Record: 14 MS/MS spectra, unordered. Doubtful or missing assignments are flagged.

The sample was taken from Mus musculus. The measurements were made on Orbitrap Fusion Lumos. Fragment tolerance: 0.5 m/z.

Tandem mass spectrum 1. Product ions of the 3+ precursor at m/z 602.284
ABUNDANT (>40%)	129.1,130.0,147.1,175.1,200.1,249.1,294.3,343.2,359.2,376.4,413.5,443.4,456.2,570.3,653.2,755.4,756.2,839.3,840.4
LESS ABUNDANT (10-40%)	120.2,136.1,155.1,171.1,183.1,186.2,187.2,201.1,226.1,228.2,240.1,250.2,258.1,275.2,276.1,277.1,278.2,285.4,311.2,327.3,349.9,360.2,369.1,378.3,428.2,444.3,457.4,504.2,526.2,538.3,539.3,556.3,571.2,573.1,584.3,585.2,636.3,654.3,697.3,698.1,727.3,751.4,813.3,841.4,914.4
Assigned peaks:
- a1, 129.1
- y1, 175.1
- a2, 200.1
- b2, 228.2
- b3, 343.2
- b6(2+), 349.9
- y3, 359.2
- b7(2+), 378.3
- y4-98, 428.2
- b4, 456.2
- y4, 526.2
- y5-98, 556.3
- y5-18, 636.3
- y6-98, 653.2
- y5, 654.3
- a7, 727.3
- y6, 751.4
- b7, 755.4
- b7+i, 756.2
Assignment: RADLNQGIGEPQS[Phospho]PSR [90%]; else RADLNQGIGEPQSPS[Phospho]R [10%]
Same sequence; the site is what is uncertain.
Protein match: EF-hand domain-containing protein D2 (Efhd2, Q9D8Y0); Order not shown by the fragments: R1-A2, N5-Q6, I8-E10, P14-S15

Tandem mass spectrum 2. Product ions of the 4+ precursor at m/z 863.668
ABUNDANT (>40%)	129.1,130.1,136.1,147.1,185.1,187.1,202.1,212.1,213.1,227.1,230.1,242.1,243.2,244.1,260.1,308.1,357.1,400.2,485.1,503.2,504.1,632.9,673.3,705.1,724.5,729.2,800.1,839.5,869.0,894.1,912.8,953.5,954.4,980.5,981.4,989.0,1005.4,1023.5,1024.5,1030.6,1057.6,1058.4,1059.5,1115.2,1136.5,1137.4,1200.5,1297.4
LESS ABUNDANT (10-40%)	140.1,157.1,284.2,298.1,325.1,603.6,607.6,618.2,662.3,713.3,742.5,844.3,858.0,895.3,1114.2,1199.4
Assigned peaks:
- y1, 147.1
- a2, 202.1
- b2, 230.1
- y2-18, 242.1
- y2, 260.1
- b3-18, 325.1
- b4, 400.2
- y5, 503.2
- y5+i, 504.1
- y6, 618.2
- precursor-98(4+), 839.5
- y17(2+), 953.5
- y18(2+), 989.0
- y9, 1023.5
- y9+i, 1024.5
- y19(2+), 1057.6
- y20(2+), 1114.2
- y10, 1136.5
- y10+i, 1137.4
Assignment: QTIGNS[Phospho]CGTIGLIHAVANNQDKLEFEDGSVLK [75%]; else QTIGNSCGT[Phospho]IGLIHAVANNQDKLEFEDGSVLK [25%]
Same sequence; the site is what is uncertain.
Protein match: Ubiquitin carboxyl-terminal hydrolase isozyme L1 (Uchl1, Q9R0P9)

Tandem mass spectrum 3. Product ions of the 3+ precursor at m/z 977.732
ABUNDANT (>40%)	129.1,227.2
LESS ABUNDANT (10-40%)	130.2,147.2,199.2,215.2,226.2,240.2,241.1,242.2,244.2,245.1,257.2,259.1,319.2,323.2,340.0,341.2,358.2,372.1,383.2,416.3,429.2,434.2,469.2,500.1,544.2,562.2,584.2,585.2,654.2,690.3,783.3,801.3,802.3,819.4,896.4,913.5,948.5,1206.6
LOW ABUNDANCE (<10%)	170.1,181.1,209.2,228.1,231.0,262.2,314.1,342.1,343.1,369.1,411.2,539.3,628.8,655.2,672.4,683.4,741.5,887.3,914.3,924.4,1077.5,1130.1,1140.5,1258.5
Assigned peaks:
- y1-18, 129.1
- y1, 147.2
- b2-18, 199.2
- y2-18, 244.2
- y2, 262.2
- b3-18, 314.1
- y3, 319.2
- y4, 434.2
- y9(2+), 539.3
- y5-18, 544.2
- y5, 562.2
- b6-18, 654.2
- b6 or y6-18, 672.4
- y6, 690.3
- b13(2+), 741.5
- b7-18, 783.3
- b7, 801.3
- y7, 819.4
- y15(2+), 887.3
- y8, 948.5
- y9, 1077.5
- b10-18, 1140.5
- y10, 1206.6
Assignment: ESDDKPEIEDVGS[Phospho]DEEEEEKKDGDK [95%]
Protein match: Heat shock protein HSP 90-alpha (Hsp90aa1, P07901); Order not shown by the fragments: E1-E7, I8-D10, V11-S13, D14-E15

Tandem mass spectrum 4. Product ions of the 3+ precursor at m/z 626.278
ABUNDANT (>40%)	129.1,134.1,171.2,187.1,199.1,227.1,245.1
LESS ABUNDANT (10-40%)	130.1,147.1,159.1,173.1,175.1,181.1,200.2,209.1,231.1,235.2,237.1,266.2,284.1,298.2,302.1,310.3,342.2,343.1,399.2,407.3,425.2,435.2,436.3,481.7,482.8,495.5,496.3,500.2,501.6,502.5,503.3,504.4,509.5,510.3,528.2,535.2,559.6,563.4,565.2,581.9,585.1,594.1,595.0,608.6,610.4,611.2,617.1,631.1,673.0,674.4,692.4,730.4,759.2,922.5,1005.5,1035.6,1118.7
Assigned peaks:
- y1, 134.1
- a2, 171.2
- b2-18, 181.1
- b2, 199.1
- b3, 298.2
- y3-18, 302.1
- a4, 407.3
- b4 or y4, 435.2
- b5, 563.4
- b11-98(2+) or b10(2+), 608.6
- b12-98(2+) or y12-98(2+), 673.0
- b6-18, 674.4
- b6, 692.4
- b13-98(2+), 730.4
- b8, 922.5
- b9, 1035.6
- b10-98, 1118.7
Assignment: VVVHKETEIT[Phospho]PEDGED [95%]
Protein match: Band 4.1-like protein 3 (Epb41l3, Q9WV92); Order not shown by the fragments: H4-K5, T7-E8, T10-E15

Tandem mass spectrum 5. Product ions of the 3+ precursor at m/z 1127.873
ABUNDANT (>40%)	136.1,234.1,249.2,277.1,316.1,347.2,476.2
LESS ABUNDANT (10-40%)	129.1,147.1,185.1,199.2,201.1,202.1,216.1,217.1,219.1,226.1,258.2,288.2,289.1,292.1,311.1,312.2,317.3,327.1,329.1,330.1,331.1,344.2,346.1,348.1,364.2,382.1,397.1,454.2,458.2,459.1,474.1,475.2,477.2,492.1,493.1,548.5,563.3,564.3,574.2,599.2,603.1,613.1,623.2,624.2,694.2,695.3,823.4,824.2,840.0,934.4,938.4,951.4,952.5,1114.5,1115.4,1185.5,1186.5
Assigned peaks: no assignments
Assignment: not identified

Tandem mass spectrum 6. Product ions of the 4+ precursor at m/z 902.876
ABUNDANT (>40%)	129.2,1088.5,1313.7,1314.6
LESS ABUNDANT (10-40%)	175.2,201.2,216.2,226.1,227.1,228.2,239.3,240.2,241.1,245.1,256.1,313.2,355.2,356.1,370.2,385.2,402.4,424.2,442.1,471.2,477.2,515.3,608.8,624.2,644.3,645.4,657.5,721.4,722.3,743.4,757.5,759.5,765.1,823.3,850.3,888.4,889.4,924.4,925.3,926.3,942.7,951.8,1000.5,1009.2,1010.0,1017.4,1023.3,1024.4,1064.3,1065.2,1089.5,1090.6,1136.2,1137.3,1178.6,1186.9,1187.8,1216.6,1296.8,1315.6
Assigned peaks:
- b2(2+), 129.2
- y1, 175.2
- b6(2+), 370.2
- y3-17, 385.2
- y3, 402.4
- b3, 424.2
- y4, 515.3
- y10(2+), 608.8
- y5, 644.3
- y11(2+), 657.5
- y12(2+) or b6-18, 721.4
- y6, 759.5
- b7-18, 850.3
- y7, 888.4
- y7+i, 889.4
- y17(2+), 1009.2
- y8, 1017.4
- b9-17, 1023.3
- y9, 1088.5
- y9+i, 1089.5
- y10, 1216.6
- b23(2+), 1296.8
- y11, 1313.7
- y11+i, 1314.6
Assignment: QKS[Phospho]DAEEDGVTGS[Phospho]QDEEDSKPKAEEDEILNR [50%]; else QKS[Phospho]DAEEDGVT[Phospho]GSQDEEDSKPKAEEDEILNR [25%]; else QKSDAEEDGVT[Phospho]GS[Phospho]QDEEDSKPKAEEDEILNR [15%]
Same sequence; the site is what is uncertain.
Protein match: Calnexin (Canx, P35564)

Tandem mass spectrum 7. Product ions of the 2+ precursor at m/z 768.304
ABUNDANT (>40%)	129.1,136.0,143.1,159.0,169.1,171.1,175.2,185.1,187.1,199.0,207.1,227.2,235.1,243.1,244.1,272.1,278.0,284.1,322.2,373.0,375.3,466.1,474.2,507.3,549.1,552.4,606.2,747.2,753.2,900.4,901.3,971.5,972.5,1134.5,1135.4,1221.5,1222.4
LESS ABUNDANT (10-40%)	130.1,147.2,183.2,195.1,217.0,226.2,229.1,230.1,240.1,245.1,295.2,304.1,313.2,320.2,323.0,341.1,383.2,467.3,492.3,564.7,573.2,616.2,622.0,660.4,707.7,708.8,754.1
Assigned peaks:
- immonium Y, 136.0
- y1, 175.2
- a2, 207.1
- b2-18, 217.0
- b2, 235.1
- y2, 278.0
- b3-98, 304.1
- y4, 507.3
- y5, 606.2
- y6, 753.2
- y7, 900.4
- y7+i, 901.3
- y8, 971.5
- y9, 1134.5
- y9+i, 1135.4
Assignment: M[Oxidation]SS[Phospho]YAFFVQTCR [80%]; else M[Oxidation]S[Phospho]SYAFFVQTCR [15%]
Same sequence; the site is what is uncertain.

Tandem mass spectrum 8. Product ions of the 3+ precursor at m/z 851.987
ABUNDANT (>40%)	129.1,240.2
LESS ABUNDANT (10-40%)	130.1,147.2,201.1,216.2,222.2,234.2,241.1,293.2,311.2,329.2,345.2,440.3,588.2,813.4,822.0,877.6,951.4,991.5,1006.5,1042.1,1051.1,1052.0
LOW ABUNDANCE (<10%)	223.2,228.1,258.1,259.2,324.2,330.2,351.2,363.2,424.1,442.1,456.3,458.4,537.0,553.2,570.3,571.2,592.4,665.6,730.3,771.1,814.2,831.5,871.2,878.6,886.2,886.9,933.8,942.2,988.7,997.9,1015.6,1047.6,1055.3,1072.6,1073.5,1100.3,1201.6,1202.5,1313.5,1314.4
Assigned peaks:
- y1-18, 129.1
- y1, 147.2
- y2-18, 216.2
- y2, 234.2
- b2-18, 240.2
- b2, 258.1
- b3-18, 311.2
- b3, 329.2
- y3-18, 345.2
- y3, 363.2
- b4-18, 440.3
- y7(2+), 456.3
- y10-98(2+), 537.0
- y5-17, 571.2
- y5, 588.2
- y13-98(2+), 730.3
- y7-98 or b15-18(2+), 813.4
- y9-98, 1015.6
- b19-98(2+), 1047.6
- y10-98, 1072.6
- y11-98, 1201.6
- y11-98+i, 1202.5
Assignment: EKAEEEGGS[Phospho]EEEGSDRS[Phospho]PQESK [95%]
Protein match: Neurofilament medium polypeptide (Nefm, P08553); Order not shown by the fragments: E1-K2, E4-D15, R16-S17, P18-Q19

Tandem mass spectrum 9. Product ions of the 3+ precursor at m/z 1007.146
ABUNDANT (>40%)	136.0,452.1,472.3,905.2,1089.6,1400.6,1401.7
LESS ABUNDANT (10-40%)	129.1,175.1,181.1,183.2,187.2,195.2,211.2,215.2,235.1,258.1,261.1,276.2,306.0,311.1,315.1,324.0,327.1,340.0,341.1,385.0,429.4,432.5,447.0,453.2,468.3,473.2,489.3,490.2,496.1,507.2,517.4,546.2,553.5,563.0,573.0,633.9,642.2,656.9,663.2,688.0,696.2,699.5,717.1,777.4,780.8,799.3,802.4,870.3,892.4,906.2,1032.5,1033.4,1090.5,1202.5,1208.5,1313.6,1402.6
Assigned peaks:
- y1, 175.1
- b2, 187.2
- b3-18, 306.0
- b3, 324.0
- y3, 385.0
- b4, 452.1
- y4, 472.3
- y4+i, 473.2
- y7, 802.4
- b8, 892.4
- y8, 905.2
- y8+i, 906.2
- b10-18, 1032.5
- y10, 1089.6
- y10+i, 1090.5
- y11, 1202.5
- y13, 1400.6
- y13+i, 1401.7
Assignment: ADHQPLTEASY[Phospho]VNLPTIALCNTDSPLR [35%]; else ADHQPLTEAS[Phospho]YVNLPTIALCNTDSPLR [30%]; else ADHQPLT[Phospho]EASYVNLPTIALCNTDSPLR [25%]
Same sequence; the site is what is uncertain.
Protein match: Small ribosomal subunit protein uS2 (Rpsa, P14206)

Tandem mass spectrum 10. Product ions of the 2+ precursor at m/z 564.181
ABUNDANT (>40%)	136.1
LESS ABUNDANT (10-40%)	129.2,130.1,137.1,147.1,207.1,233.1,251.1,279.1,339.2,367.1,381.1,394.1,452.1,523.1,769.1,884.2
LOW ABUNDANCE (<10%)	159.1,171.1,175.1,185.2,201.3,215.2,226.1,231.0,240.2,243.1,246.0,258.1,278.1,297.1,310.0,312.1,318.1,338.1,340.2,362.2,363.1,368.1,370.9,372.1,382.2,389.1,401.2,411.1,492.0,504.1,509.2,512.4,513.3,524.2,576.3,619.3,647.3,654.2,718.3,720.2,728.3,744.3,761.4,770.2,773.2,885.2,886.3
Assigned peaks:
- y1, 147.1
- y2, 278.1
- y3, 381.1
- y4, 452.1
- y5, 523.1
- y5+i, 524.2
- y6, 654.2
- y7, 769.1
- y7+i, 770.2
- y8, 884.2
- y8+i, 885.2
Assignment: Y[Phospho]DDMAACMK [99%]
Protein match: 14-3-3 protein zeta/delta (Ywhaz, P63101); Order not shown by the fragments: none

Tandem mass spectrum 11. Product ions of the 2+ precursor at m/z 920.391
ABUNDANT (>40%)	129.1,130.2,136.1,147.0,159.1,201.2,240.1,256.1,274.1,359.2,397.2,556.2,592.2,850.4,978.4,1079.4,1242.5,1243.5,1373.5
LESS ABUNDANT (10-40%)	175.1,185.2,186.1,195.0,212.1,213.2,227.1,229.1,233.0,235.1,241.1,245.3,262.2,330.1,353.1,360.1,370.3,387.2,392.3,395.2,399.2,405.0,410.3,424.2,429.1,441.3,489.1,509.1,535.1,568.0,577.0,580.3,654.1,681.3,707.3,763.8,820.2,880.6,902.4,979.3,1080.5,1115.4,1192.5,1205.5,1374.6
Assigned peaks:
- y1-18, 129.1
- immonium Y, 136.1
- y1, 147.0
- b3-18, 256.1
- b3, 274.1
- a4, 359.2
- b4, 387.2
- y9(2+), 580.3
- y4, 592.2
- b6, 681.3
- y5, 707.3
- y8, 978.4
- b10-18, 1115.4
Assignment: GTDIMYT[Phospho]GTLDCWRK [90%]; else GT[Phospho]DIMYTGTLDCWRK [5%]
Same sequence; the site is what is uncertain.
Protein match: ADP/ATP translocase 2 (Slc25a5, P51881); Order not shown by the fragments: G1-D3, M5-Y6, G8-L10, C12-R14

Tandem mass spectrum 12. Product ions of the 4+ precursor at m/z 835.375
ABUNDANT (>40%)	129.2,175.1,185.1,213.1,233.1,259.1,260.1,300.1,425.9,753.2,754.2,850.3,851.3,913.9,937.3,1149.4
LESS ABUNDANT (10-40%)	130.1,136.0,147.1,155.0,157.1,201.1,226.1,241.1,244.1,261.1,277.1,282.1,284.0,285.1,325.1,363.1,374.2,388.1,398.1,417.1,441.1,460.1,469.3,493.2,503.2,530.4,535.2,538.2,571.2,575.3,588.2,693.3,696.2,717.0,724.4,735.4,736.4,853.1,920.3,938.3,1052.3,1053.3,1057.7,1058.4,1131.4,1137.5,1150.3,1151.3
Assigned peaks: no assignments
Assignment: no reliable match

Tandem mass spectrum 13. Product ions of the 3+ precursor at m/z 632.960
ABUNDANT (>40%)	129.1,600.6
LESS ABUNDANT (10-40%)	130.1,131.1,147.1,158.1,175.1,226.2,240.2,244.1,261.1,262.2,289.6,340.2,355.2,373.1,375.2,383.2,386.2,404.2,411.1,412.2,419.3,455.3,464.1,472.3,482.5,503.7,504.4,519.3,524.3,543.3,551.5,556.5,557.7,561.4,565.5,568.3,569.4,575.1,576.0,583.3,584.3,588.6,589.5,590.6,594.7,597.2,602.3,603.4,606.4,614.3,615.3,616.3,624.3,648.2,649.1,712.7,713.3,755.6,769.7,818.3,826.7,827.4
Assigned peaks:
- y1-18 or b2(2+), 129.1
- y1, 147.1
- y2, 262.2
- y3, 375.2
- b8-98(2+), 455.3
- y4 or b8(2+), 504.4
- b9-98(2+), 519.3
- b9(2+), 568.3
- b14(3+) or b10-98(2+), 584.3
- precursor-98(3+), 600.6
- b13(2+), 818.3
Assignment: VRRPS[Phospho]ESDKEEELDK [60%]; else VRRPSES[Phospho]DKEEELDK [40%]
Same sequence; the site is what is uncertain.
Protein match: A-kinase anchor protein 12 (Akap12, Q9WTQ5)

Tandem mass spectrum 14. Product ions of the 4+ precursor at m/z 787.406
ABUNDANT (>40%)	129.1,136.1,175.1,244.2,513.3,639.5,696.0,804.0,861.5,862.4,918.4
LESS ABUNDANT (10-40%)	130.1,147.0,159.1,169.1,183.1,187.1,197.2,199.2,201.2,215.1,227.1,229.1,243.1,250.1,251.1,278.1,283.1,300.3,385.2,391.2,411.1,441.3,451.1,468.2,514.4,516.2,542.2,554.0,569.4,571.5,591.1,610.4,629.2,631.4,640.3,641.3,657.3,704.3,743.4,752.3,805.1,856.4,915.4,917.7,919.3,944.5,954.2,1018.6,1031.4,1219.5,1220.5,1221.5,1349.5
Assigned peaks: no assignments
Assignment: unidentified